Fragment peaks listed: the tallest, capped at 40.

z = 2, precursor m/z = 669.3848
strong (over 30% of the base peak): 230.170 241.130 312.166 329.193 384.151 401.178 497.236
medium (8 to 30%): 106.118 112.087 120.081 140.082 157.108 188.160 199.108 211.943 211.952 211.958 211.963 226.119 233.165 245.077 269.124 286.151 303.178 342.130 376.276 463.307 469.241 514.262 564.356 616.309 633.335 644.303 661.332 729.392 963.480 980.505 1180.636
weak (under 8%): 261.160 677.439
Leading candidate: REDLFITSK(tmt) [0.99]
Modifications: a TMT 6/10/11-plex tag on K9
Formula: C57[13C]4H101N14[15N]O18
Theoretical neutral mass: 1336.7554 Da
Mass error: -0.2 ppm
Share of listed intensity explained: 55%
Bond coverage: 7 of 8
Organism: Drosophila melanogaster
Annotation:
376.276  y1
463.307  y2
564.356  y3
677.439  y4
286.151  b2
401.178  b3
514.262  b4
661.332  b5
269.124  b2-NH3
384.151  b3-NH3
497.236  b4-NH3
644.303  b5-NH3
633.335  a5
233.165  internal-LF-CO
245.077  internal-ED
261.160  internal-LF
112.087  R-NH3 immonium
120.081  F immonium
230.170  tag ion

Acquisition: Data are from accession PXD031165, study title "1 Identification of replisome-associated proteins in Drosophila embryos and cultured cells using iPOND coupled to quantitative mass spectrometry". The sample was prepared from Drosophila melanogaster. The proteins were cleaved with trypsin. Peptide fragmentation: HCD.